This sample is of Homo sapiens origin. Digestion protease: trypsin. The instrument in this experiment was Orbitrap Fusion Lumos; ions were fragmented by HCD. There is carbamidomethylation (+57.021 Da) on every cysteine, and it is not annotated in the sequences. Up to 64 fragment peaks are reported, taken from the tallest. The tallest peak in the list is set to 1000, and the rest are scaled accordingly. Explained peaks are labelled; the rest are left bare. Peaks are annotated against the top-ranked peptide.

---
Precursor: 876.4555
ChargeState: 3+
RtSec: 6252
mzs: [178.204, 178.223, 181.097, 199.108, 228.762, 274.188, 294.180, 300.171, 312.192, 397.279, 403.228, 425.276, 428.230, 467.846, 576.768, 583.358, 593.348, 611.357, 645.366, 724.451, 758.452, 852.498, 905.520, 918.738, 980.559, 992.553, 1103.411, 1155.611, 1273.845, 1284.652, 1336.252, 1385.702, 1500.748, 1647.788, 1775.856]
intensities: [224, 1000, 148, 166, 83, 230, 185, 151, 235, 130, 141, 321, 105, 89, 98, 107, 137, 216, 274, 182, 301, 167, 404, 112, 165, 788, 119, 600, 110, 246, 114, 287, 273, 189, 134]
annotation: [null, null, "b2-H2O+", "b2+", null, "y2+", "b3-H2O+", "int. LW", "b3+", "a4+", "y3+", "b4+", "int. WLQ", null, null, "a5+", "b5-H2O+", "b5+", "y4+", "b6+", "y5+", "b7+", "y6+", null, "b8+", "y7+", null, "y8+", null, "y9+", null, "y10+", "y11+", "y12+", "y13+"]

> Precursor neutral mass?
2626.345 Da = 3 × (m/z − 1.00728).

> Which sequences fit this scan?
PTLLWLQQFDTEYSFLK(+114.04)EVR, 99%

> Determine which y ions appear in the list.
y2, y3, y4, y5, y6, y7, y8, y9, y10, y11, y12 and y13.